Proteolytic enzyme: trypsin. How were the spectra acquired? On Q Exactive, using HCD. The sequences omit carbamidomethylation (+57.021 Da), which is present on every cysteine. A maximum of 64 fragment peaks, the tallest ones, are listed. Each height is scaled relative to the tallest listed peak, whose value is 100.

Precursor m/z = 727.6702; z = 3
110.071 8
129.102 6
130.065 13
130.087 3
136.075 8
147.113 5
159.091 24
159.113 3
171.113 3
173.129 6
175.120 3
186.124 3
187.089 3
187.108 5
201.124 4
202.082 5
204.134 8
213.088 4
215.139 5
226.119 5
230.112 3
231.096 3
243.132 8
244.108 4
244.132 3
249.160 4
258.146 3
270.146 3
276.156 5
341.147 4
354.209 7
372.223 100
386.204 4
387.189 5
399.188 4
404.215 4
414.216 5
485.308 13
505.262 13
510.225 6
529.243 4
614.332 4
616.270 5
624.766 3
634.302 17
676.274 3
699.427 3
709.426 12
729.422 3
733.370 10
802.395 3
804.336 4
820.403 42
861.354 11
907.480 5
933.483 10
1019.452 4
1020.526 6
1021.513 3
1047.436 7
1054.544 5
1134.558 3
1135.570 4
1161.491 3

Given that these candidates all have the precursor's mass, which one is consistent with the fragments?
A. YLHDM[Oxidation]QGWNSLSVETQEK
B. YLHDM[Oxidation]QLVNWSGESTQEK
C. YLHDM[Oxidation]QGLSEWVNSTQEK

A = YLHDM[Oxidation]QGWNSLSVETQEK.

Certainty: very strong, 99%
Fragment annotation: y1+ 147.113, y2+ 276.156, y3+ 404.215, y4+ 505.262, y5+ 634.302, y6+ 733.370, y7+ 820.403, y8+ 933.483, y9+ 1020.526, y10+ 1134.558, b3+ 414.216, b4+ 529.243, b5+ 676.274, b6+ 804.336, b7+ 861.354, b8+ 1047.436, b9+ 1161.491, b10++ 624.766, y1-H2O+ 129.102, y1-NH3+ 130.087, y2-H2O+ 258.146, y3-H2O+ 386.204, y3-NH3+ 387.189, y4-H2O++ 244.132, y7-H2O+ 802.395, a2+ 249.160, SV-CO internal 159.113, SL-CO internal 173.129, SV internal 187.108, SL internal 201.124, NS internal 202.082, ET-H2O internal 213.088, TQ internal 230.112, ET internal 231.096, GW internal 244.108, imm(H) 110.071, imm(Y) 136.075, imm(W) 159.091, y10+ iso1 1135.570